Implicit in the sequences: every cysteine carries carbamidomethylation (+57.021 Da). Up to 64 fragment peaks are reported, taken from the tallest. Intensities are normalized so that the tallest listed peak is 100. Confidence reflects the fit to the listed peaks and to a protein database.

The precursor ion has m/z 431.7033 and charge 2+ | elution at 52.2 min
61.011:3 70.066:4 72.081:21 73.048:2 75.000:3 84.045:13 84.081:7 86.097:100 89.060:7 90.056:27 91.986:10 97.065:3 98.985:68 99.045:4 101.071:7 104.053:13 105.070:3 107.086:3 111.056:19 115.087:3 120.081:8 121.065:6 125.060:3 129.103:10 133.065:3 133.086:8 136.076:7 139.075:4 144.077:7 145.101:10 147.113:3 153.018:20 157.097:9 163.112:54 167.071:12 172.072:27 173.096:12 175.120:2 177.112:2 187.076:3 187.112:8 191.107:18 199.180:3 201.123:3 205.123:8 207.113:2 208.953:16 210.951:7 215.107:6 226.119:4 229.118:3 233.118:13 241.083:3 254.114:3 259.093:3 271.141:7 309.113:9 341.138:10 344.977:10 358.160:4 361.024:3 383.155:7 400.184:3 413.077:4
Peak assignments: nothing assigned
Sequence: not identified
Neutral mass: 861.392 Da

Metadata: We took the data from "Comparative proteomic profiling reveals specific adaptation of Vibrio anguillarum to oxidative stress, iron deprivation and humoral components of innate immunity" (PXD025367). Taxon: Vibrio anguillarum. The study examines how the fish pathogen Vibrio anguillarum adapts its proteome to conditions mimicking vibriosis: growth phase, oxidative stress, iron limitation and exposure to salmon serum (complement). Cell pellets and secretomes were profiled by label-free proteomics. Cultures in LB with 2% salt (LBs20) at 25°C harvested at several OD600 values or grown in M9va with salmon serum; pellet and secretome separated, bead homogenization, TCA precipitation, trypsin digestion, nanoLC-MS/MS on Ultimate 3000 with Q Exactive. The proteins underwent trypsin digestion. Setup: Q Exactive, HCD.